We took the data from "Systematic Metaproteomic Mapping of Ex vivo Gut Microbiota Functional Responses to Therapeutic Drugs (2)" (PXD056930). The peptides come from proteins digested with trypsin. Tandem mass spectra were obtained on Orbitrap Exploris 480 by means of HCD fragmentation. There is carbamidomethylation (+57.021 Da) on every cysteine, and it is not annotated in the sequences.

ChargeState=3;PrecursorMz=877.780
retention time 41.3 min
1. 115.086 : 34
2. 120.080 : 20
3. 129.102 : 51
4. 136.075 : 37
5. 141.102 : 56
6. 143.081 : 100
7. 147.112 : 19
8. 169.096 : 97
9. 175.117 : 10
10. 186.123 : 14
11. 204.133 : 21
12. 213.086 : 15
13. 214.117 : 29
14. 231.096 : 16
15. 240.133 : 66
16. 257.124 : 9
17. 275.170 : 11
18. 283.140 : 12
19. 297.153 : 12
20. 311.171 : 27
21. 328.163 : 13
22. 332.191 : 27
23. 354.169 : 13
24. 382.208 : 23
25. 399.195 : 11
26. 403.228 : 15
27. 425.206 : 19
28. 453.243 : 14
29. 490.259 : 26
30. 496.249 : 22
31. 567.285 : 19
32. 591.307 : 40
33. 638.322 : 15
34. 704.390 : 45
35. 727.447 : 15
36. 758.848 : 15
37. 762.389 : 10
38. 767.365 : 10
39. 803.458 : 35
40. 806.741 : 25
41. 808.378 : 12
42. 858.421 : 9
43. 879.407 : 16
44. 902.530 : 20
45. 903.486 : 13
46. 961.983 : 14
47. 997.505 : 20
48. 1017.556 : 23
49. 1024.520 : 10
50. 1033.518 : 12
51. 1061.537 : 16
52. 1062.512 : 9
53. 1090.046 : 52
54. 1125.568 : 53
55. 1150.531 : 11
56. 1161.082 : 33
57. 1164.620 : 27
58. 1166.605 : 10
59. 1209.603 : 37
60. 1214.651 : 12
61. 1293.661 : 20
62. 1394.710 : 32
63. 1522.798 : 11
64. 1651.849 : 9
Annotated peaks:
  147.112 y(1)
  204.133 y(2)
  275.170 y(3)
  332.191 y(4)
  403.228 y(5)
  490.259 y(6)
  591.307 y(7)
  704.390 y(8)
  803.458 y(9)
  902.530 y(10)
  1017.556 y(11)
  1164.620 y(12)
  1293.661 y(13)
  1394.710 y(14)
  1522.798 y(15)
  1651.849 y(16)
  961.983 y(19)++
  997.505 y(20)++
  1061.537 y(22)++
  1090.046 y(23)++
  1125.568 y(24)++
  1161.082 y(25)++
  1209.603 y(26)++
  806.741 y(26)+++
  143.081 b(2)
  214.117 b(3)
  311.171 b(4)
  382.208 b(5)
  453.243 b(6)
  567.285 b(8)
  638.322 b(9)
  129.102 y(1)-H2O
  762.389 b(11)-H2O
  115.086 a(2)
  186.123 a(3)
  141.102 internal AP-CO
  169.096 internal AP
  213.086 internal TE-H2O
  231.096 internal TE
  240.133 internal AAP
  257.124 internal AAGG
  297.153 internal PAAG
  120.080 immonium F
Best hit: AAAPAAGGAAAAEEKTEFDVVLTSAGAGK, very high
Elemental formula: C113H183N31O41
Monoisotopic mass: 2630.3188 Da
Matched intensity: 81%
Backbone bonds with an ion: 25 of 28
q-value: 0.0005
Neutral mass: 2630.318 Da
Specificity: one end was not made by the enzyme
Residues whose order the peaks leave open: A11-E13